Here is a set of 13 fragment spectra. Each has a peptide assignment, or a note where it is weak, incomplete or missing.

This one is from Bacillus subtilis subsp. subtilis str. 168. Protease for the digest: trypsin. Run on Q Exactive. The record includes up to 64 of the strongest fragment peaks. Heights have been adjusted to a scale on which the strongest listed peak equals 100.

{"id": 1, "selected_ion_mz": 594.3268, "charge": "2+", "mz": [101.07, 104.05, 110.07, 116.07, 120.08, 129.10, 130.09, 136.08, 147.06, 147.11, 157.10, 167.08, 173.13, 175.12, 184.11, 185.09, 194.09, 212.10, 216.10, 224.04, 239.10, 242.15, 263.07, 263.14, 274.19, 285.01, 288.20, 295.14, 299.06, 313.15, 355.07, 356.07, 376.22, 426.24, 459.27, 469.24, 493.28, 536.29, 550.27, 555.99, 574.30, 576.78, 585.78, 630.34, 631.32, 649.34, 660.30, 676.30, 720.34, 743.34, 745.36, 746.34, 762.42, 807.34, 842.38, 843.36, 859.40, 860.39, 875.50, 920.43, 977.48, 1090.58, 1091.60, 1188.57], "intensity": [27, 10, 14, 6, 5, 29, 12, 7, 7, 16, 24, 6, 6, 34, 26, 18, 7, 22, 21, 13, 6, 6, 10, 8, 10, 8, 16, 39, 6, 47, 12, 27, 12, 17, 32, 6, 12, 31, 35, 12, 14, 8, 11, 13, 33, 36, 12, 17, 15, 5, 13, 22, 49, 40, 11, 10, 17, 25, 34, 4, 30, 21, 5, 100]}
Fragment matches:
147.11,y1 +K
376.22,y4 +TGA
550.27,y5 +C[+71.0371]
649.34,y6 +V
762.42,y7 +I
875.50,y8 +I
185.09,b2 +PS
313.15,b3 +Q
426.24,b4 +I
129.10,y1-H2O
130.09,y1-NH3
631.32,y6-H2O
493.28,y9-H2O++
167.08,b2-H2O
295.14,b3-H2O
157.10,a2
101.07,imm. Q
Candidate sequences: {"PSQIIVC[+71.0371]TGAK": "very likely"}

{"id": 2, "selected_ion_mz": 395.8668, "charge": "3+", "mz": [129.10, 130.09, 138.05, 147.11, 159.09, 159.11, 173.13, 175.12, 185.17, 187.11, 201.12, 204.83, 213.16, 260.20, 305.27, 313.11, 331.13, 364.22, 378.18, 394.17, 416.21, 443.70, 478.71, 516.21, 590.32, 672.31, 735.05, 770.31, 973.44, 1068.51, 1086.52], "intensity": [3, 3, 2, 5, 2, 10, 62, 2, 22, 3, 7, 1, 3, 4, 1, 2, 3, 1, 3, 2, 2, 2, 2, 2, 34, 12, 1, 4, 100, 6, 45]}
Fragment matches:
175.12,y1 +R
516.21,y4 +DN(-nh3)E
672.31,y5 +R
394.17,y6++ +D
443.70,y7++ +V
973.44,y8 +S
1086.52,y9 +L
213.16,b2 +VL
770.31,y6-NH3
478.71,y8-NH3++
1068.51,y9-H2O
185.17,a2
159.11,int. SV-CO
173.13,int. LS-CO
187.11,int. SV
201.12,int. LS
Candidate sequences: {"VLSVDRDN(-nh3)ER": "likely"}

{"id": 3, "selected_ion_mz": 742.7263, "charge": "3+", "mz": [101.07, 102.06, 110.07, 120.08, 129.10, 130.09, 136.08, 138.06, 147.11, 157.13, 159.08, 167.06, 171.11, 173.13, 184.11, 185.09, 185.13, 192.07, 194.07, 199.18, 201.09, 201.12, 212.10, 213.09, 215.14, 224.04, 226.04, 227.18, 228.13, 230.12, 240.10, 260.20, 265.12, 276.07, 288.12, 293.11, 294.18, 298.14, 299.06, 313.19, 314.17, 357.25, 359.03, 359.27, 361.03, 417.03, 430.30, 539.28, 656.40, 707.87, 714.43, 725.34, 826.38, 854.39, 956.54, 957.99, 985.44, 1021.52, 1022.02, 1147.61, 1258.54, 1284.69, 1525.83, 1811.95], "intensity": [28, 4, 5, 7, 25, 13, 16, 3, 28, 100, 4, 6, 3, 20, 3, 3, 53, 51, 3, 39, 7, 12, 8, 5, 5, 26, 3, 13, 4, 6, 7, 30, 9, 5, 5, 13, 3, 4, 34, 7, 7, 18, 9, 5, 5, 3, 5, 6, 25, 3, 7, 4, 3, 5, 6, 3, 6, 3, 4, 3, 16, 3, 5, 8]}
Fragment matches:
147.11,y1 +K
260.20,y2 +I
359.27,y3 +V
430.30,y4 +A
656.40,y6 +PE
1525.83,y14
1021.52,y19++
185.13,b2 +AL
313.19,b3 +Q
129.10,y1-H2O
130.09,y1-NH3
157.13,a2
288.12,int. SAE
298.14,int. PEA
314.17,int. AEL
101.07,imm. Q
102.06,imm. E
1022.02,y19++ 13C
Candidate sequences: {"ALQTSAELVQ(deam)AGERDPEAVIK": "toss-up", "ALQ(deam)TSAELVQAGERDPEAVIK": "long shot"}
Same sequence; the site is what is uncertain.

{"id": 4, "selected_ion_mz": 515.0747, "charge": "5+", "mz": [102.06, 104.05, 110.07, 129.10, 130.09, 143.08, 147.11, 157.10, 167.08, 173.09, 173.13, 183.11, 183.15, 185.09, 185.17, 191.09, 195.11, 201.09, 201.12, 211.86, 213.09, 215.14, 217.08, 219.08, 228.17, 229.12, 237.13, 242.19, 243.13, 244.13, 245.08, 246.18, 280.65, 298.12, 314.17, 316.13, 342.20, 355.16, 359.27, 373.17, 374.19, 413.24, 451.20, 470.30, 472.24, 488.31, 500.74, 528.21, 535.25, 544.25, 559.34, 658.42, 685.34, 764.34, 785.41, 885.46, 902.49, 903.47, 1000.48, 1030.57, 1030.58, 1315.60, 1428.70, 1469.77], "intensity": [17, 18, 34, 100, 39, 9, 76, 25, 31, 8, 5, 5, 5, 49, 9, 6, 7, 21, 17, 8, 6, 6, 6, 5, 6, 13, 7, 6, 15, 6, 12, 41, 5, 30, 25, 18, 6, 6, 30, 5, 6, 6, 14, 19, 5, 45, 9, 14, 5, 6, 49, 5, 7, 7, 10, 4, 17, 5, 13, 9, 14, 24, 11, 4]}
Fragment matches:
147.11,y1 +K
246.18,y2 +V
359.27,y3 +L
488.31,y4 +E
559.34,y5 +A
658.42,y6 +V
902.49,y8 +DE
1030.58,y9 +K
185.09,b2 +PS
316.13,b3 +M
528.21,b5 +PD
764.34,b7 +VH
451.20,b8++ +H
1000.48,b9 +V
500.74,b9++
544.25,b10++ +S
1315.60,b12 +LD
1428.70,b13 +L
129.10,y1-H2O
130.09,y1-NH3
228.17,y2-H2O
470.30,y4-H2O
885.46,y8-NH3
167.08,b2-H2O
298.12,b3-H2O
535.25,b10-H2O++
157.10,a2
173.09,int. AE-CO
173.13,int. SL-CO
183.11,int. SL-H2O
191.09,int. SM-CO
201.09,int. AE
201.12,int. SL
213.09,int. PD
215.14,int. EL-CO
217.08,int. DE-CO
219.08,int. SM
229.12,int. LD
237.13,int. VH
242.19,int. LK
243.13,int. EL
244.13,int. KD
245.08,int. DE
314.17,int. AEL
342.20,int. LDL
355.16,int. KDE-H2O
373.17,int. KDE
374.19,int. VHH
413.24,int. VAEL
472.24,int. KDEV
685.34,int. PDVHHV
102.06,imm. E
104.05,imm. M
110.07,imm. H
Candidate sequences: {"PSMPDVHHVSLDLLKDEVAELVK": "near certain"}
Bonds covered: 17 of 22 | Termini: one end was not made by the enzyme

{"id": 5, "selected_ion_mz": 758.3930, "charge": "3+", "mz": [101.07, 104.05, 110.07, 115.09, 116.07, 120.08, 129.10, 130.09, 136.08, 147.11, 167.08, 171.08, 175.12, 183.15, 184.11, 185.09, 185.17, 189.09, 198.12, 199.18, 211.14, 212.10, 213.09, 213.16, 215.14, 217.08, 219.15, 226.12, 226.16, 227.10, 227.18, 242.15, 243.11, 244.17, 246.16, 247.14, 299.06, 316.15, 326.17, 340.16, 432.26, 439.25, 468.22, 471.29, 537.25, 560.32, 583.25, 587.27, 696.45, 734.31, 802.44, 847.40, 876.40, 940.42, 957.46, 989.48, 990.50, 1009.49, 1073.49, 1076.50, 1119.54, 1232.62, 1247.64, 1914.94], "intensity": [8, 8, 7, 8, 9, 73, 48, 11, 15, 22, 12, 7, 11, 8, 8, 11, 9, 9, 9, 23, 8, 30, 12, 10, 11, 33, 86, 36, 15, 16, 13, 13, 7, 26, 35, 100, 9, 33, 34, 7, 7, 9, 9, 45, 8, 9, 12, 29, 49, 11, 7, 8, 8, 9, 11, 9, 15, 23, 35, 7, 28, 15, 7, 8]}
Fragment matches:
147.11,y1 +K
471.29,y4 +PQV
696.45,y6 +PK
1232.62,y10
957.46,y16++
247.14,b2 +FV
129.10,y1-H2O
130.09,y1-NH3
219.15,a2
340.16,int. PQN
468.22,int. PQNQ
583.25,int. PQNQD
101.07,imm. Q
104.05,imm. M
120.08,imm. F
Candidate sequences: {"FVIPQNQDVE(me)DFMPKPQVK": "long shot", "FVIPQNQDVED(me)FMPKPQVK": "long shot"}
Same sequence; the site is what is uncertain.

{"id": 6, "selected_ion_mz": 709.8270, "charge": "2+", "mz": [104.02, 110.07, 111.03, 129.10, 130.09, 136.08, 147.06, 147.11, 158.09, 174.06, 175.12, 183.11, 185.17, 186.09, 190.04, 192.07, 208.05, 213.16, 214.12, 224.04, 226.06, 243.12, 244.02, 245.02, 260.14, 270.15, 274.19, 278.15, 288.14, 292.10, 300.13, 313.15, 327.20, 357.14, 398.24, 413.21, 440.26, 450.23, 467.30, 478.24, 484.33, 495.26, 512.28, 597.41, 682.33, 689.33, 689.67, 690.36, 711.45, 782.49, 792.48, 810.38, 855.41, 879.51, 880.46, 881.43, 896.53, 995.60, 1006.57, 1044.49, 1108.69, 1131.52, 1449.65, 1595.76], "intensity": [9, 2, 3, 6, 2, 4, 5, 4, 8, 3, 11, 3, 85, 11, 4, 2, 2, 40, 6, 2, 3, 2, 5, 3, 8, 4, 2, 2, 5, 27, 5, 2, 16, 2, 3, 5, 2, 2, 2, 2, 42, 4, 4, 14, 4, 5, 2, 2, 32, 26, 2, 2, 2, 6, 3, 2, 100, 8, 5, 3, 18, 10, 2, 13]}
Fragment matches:
147.11,y1 +K
278.15,y2 +M
478.24,y4 +AQ[+0.9840]
682.33,y6 +GF
810.38,y7 +Q
881.43,y8 +A
1044.49,y9 +Y
1131.52,y10 +S
288.14,b2 +IC[+71.0371]
129.10,y1-H2O
130.09,y1-NH3
260.14,a2
136.08,imm. Y
Candidate sequences: {"IC[+71.0371]SYAQGFAQ[+0.9840]MK": "very likely"}

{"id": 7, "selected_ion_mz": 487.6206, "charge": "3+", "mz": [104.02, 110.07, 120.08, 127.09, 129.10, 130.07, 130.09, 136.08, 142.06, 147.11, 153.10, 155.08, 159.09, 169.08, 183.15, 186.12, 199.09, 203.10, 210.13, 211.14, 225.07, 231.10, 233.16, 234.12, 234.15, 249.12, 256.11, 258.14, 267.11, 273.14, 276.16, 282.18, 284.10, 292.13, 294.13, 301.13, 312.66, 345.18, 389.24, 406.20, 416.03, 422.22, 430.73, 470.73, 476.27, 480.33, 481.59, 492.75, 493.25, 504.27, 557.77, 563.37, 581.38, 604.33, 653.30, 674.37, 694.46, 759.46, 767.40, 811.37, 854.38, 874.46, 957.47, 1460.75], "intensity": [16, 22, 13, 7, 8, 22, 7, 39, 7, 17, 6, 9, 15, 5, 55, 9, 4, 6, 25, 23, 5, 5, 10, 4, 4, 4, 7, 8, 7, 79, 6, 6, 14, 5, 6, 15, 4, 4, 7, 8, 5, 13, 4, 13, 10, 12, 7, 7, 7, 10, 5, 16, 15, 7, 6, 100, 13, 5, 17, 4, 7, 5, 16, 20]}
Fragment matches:
147.11,y1 +K
234.15,y2 +S
476.27,y4 +IQ(deam)
604.33,y5 +Q
767.40,y6 +Y
480.33,b4
581.38,b5 +T
694.46,b6 +L
129.10,y1-H2O
130.09,y1-NH3
345.18,y3-H2O
127.09,b2-NH3++
563.37,b5-H2O
282.18,b5-H2O++
136.08,imm. Y
Candidate sequences: {"RLPLTLYQIQ(deam)SK": "very likely", "RLPLTLYQ(deam)IQSK": "long shot"}
Same sequence; the site is what is uncertain.
Bonds covered: 7 of 11

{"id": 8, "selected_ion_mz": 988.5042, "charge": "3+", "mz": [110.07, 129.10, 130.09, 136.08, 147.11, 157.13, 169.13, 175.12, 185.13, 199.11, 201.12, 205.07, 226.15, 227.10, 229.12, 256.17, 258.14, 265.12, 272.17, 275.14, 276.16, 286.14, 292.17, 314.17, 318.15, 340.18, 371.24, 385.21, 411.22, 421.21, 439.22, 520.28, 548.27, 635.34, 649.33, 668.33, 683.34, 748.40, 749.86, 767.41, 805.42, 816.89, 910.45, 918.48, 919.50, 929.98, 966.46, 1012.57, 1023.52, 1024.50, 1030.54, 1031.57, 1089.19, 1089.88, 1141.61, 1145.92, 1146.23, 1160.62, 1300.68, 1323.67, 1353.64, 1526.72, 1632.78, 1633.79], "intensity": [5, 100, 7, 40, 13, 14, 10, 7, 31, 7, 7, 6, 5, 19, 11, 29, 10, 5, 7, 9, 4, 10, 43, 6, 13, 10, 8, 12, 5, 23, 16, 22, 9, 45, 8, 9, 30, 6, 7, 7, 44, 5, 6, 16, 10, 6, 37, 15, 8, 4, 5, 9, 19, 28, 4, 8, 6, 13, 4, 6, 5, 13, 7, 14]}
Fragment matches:
175.12,y1 +R
272.17,y2 +P
371.24,y3 +V
649.33,y5 +YD
748.40,y6 +V
805.42,y7 +G
1031.57,y9 +LL
1160.62,y10 +E
1323.67,y11 +Y
185.13,b2 +IA
314.17,b3 +E
1526.72,b13
966.46,b16++ +LYE
1023.52,b9-NH3
157.13,a2
110.07,imm. H
136.08,imm. Y
Candidate sequences: {"IAEIVNREDHSDFLYELLGVYDVPR picked at isotope +1": "near certain"}
Bonds covered: 12 of 24

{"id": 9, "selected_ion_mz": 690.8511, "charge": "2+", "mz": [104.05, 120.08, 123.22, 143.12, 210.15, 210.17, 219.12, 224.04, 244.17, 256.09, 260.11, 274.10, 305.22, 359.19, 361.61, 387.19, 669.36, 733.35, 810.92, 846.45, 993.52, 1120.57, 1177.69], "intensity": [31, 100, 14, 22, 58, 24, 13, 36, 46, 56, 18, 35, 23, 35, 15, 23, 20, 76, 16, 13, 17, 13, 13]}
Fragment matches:
733.35,y6
846.45,y7 +I
993.52,y8 +F
274.10,b3 +DTG
387.19,b4 +I
669.36,y6-CH4SO
256.09,b3-H2O
359.19,a4
104.05,imm. M
120.08,imm. F
Candidate sequences: {"DTGIFIPDQVM(ox)K picked at isotope +1": "likely"}

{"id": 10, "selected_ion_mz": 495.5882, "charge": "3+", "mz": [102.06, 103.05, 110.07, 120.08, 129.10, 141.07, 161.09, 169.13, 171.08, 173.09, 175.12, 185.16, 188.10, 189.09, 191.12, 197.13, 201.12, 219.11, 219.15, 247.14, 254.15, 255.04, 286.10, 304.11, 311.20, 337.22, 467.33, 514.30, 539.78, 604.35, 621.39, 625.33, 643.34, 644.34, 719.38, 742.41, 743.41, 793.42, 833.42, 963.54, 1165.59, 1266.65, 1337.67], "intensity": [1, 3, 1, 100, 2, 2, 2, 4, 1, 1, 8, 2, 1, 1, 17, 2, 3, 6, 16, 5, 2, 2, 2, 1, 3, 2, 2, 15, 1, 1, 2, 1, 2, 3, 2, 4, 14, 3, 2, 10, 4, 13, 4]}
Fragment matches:
175.12,y1 +R
621.39,y4 +LYR(me)
311.20,y4++
963.54,y7 +LND
539.78,y8++ +D
1165.59,y9 +S
1266.65,y10 +T
1337.67,y11 +A
219.11,b2 +FA
604.35,y4-NH3
719.38,y5-NH3
833.42,y6-NH3
191.12,a2
161.09,int. TS-CO
171.08,int. TS-H2O
173.09,int. AT
189.09,int. TS
286.10,int. TSD-H2O
304.11,int. TSD
120.08,imm. F
Candidate sequences: {"FATSDLNDLYR(me)R": "very likely"}
Bonds covered: 7 of 11

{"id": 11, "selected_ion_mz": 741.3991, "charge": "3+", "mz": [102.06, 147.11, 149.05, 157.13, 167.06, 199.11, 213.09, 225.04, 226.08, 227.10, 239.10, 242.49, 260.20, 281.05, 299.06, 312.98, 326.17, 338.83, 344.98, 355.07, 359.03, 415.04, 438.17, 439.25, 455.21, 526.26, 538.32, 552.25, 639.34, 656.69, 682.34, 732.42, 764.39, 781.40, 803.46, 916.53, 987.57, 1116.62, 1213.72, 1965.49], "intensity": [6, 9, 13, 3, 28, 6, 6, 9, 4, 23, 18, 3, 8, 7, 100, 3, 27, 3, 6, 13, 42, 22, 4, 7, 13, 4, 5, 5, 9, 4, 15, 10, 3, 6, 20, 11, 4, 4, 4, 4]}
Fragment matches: no assignments
Candidate sequences: unassigned

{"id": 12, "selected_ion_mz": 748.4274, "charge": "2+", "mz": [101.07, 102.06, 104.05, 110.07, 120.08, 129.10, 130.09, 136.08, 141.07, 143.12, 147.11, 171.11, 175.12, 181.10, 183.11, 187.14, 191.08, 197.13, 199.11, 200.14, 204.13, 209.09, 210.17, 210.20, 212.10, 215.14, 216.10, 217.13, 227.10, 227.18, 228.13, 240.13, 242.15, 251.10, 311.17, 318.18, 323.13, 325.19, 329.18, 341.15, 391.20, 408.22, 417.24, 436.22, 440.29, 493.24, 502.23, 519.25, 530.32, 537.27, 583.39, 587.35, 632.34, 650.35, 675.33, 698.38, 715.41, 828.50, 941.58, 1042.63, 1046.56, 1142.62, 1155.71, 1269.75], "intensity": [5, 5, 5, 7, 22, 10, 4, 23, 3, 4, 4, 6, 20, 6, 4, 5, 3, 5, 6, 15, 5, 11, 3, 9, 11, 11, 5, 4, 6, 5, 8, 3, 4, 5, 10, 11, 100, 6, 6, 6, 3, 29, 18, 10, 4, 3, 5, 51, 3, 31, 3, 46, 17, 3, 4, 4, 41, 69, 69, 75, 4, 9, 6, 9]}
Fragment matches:
175.12,y1 +R
318.18,y2 +E(me)
417.24,y3 +V
530.32,y4 +I
587.35,y5 +G
715.41,y6 +Q
828.50,y7 +L
941.58,y8 +L
1042.63,y9 +T
1155.71,y10 +L
1269.75,y11 +N
227.10,b2 +EP
341.15,b3 +N
698.38,y6-NH3
209.09,b2-H2O
323.13,b3-H2O
436.22,b4-H2O
537.27,b5-H2O
650.35,b6-H2O
102.06,a1
199.11,a2
143.12,int. GI-CO
171.11,int. GI
187.14,int. LT-CO
197.13,int. LT-H2O
200.14,int. NL-CO
212.10,int. PN
215.14,int. LT
227.18,int. LL
228.13,int. NL
242.15,int. LQ
311.17,int. NLT-H2O
325.19,int. PNL
329.18,int. NLT
101.07,imm. Q
Candidate sequences: {"EPNLTLLQGIVE(me)R": "very likely"}
Bonds covered: 11 of 12

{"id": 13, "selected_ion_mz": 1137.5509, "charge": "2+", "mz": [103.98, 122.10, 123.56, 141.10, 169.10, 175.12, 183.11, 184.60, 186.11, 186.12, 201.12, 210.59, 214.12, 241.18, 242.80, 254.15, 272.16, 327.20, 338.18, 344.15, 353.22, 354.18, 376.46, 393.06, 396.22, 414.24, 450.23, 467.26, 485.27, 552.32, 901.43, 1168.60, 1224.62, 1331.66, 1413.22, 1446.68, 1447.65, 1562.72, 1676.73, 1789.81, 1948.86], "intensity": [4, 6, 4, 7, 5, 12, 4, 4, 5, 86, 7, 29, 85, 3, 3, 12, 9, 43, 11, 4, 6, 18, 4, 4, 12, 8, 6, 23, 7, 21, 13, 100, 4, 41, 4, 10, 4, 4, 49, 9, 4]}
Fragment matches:
175.12,y1 +R
338.18,y2 +Y
552.32,y4 +TI
901.43,y7 +SFD
1168.60,y10 +PGL
1331.66,y11 +Y
1446.68,y12 +D
1676.73,y14 +N(deam)D
1789.81,y15 +L
214.12,b2 +NV
327.20,b3 +L
414.24,b4 +S
485.27,b5 +A
396.22,b4-H2O
467.26,b5-H2O
186.12,a2
183.11,int. LS-H2O
201.12,int. LS
254.15,int. LSA-H2O
272.16,int. LSA
344.15,int. LN(deam)D
Candidate sequences: {"NVLSALN(deam)DDYPGLSFDTIYR": "toss-up"}